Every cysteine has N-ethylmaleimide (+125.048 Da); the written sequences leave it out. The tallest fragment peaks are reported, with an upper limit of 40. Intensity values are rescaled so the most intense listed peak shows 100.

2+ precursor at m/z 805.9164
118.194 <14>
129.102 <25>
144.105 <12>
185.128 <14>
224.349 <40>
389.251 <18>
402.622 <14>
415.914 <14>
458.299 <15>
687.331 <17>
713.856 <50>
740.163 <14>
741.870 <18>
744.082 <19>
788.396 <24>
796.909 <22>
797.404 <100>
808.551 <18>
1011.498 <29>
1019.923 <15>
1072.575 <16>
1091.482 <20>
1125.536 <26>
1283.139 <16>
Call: ALSTLNHNQNENKK
Probability correct: 0.90
Close rivals: -
Molecular formula: C66H111N23O24
Calculated monoisotopic mass: 1609.8172 Da
Mass error: +0.6 ppm
Cleavages seen: 4 of 13
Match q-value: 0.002
Precursor neutral mass: 1609.818 Da
Order taken from the database: A1-L2, S3-L5, H7-E11, N12-K14
Marked peaks:
118.194 <14> = none
129.102 <25> = y1-18
144.105 <12> = none
185.128 <14> = b2
224.349 <40> = none
389.251 <18> = y3
402.622 <14> = none
415.914 <14> = none
458.299 <15> = none
687.331 <17> = none
713.856 <50> = y12(2+)
740.163 <14> = none
741.870 <18> = none
744.082 <19> = none
788.396 <24> = none
796.909 <22> = parent-18(2+)
797.404 <100> = parent-17(2+)
808.551 <18> = none
1011.498 <29> = y8
1019.923 <15> = none
1072.575 <16> = none
1091.482 <20> = none
1125.536 <26> = y9
1283.139 <16> = none

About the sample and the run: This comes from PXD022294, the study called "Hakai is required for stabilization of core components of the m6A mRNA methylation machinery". The sample analysed here came from Drosophila melanogaster. The sample: strain: S2R+; material: cells; genotype: control knockdown (lacZ dsRNA). The peptides come from proteins digested with trypsin. Peptides were fragmented with HCD and the spectra were recorded on Q Exactive Plus.